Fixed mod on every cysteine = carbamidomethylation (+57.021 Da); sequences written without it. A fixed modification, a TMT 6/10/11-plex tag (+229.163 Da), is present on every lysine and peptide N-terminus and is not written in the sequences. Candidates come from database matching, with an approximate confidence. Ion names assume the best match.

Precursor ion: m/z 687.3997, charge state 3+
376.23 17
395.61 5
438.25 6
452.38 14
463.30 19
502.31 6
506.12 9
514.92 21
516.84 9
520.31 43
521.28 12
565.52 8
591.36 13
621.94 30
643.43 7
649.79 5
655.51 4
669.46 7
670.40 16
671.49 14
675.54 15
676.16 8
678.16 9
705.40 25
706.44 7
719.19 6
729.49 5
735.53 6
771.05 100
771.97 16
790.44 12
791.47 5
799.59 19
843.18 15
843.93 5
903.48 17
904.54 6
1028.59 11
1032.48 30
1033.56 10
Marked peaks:
376.23,y1
463.30,y2
520.31,y3
591.36,y4
705.40,y5
1028.59,y8
514.92,y8²⁺
790.44,b6
903.48,b7
452.38,b7²⁺
1032.48,b8
516.84,b8²⁺
565.52,b9²⁺
621.94,b10²⁺
735.53,b12²⁺
771.05,b13²⁺
799.59,b14²⁺
502.31,y3-H2O
669.46,b11-H2O²⁺
843.18,b15²⁺ or y14-H2O²⁺
521.28,y3 M+1
706.44,y5 M+1
791.47,b6 M+1
904.54,b7 M+1
1033.56,b8 M+1
Ranked matches: {"AGM[Oxidation]TLAIEPILNAGSK": "99%"}
Chemical formula: C85[13C]8H160N20[15N]2O27S | Theoretical neutral mass: 2059.1753 Da | Mass error: +1.0 ppm | Intensity explained: 78% | Bond coverage: 10 of 15 | Order not shown by the fragments: A1-A6

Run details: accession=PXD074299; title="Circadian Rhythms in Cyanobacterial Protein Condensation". Sample origin: Synechococcus elongatus PCC 7942 = FACHB-805. Sample details: strain: PCC 7942; time: dusk; extract: insoluble pellet fraction. Protease for the digest: trypsin. Setup: Orbitrap Fusion Lumos, CID. The fragment scans are low resolution (about ±0.5 m/z).